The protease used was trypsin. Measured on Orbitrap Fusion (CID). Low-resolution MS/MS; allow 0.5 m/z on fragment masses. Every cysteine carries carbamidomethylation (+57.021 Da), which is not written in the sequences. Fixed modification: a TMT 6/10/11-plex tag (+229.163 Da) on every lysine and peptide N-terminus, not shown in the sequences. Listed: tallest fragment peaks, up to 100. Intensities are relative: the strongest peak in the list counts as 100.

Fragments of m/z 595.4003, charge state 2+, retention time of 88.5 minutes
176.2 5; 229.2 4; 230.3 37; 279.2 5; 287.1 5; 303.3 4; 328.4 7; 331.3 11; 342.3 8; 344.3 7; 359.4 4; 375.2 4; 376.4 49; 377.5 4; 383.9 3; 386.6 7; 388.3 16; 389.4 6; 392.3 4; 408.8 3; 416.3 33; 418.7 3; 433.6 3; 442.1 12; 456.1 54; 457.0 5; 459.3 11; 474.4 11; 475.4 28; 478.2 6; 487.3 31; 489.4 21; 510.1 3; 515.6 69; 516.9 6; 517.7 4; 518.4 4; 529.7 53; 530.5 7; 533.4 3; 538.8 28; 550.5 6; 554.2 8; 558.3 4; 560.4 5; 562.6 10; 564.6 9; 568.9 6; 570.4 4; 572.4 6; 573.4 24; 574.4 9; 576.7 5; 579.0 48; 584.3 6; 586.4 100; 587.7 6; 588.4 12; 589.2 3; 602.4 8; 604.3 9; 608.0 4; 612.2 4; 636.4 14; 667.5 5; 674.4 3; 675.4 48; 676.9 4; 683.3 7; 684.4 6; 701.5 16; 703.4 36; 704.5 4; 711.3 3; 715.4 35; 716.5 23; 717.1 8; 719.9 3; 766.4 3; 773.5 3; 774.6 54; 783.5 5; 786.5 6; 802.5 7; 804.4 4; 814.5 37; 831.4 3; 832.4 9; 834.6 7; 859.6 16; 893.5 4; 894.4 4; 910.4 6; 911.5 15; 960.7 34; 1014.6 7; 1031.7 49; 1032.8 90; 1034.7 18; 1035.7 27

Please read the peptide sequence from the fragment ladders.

The precursor at m/z 595.4003, charge 2+, has a neutral mass of 1188.786 Da.

y fragments, read from the C-terminus, starting with one water and one proton (19.018):
y1 376.4: +357.4 = K(+229.16)
y2 489.4: +113.0 = L/I
y3 602.4: +113.0 = L/I
y4 703.4: +101.0 = T
y5 802.5: +99.1 = V
y6 859.6: +57.1 = G
Last y -> MH+ (whole peptide): 330.2 = T with the terminal +229.16

b series, read from the N-terminus, beginning at a proton (1.007):
b1 331.3: +330.3 = T with the terminal +229.16
b2 388.3: +57.0 = G
b3 487.3: +99.0 = V
b4 588.4: +101.1 = T
b5 701.5: +113.1 = L/I
b6 814.5: +113.0 = L/I
How far from the last b ion to MH+ minus water? 357.3 = K(+229.16)

The peptide comes out as TGVTLLK, calculated mass 1188.785 Da. The steps do not tell L from I, so the letters chosen there are not shown by the ladders.

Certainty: 99%
Marked peaks:
m/z 303.3: a1
m/z 331.3: b1
m/z 359.4: y1-17
m/z 376.4: y1
m/z 377.5: y1 iso1
m/z 388.3: b2
m/z 389.4: b2 iso1
m/z 459.3: a3
m/z 487.3: b3
m/z 489.4: y2
m/z 560.4: a4
m/z 570.4: b4-18
m/z 586.4: precursor-18^2
m/z 588.4: b4
m/z 589.2: b4 iso1
m/z 602.4: y3
m/z 701.5: b5
m/z 703.4: y4
m/z 704.5: y4 iso1
m/z 786.5: a6
m/z 802.5: y5
m/z 814.5: b6
m/z 859.6: y6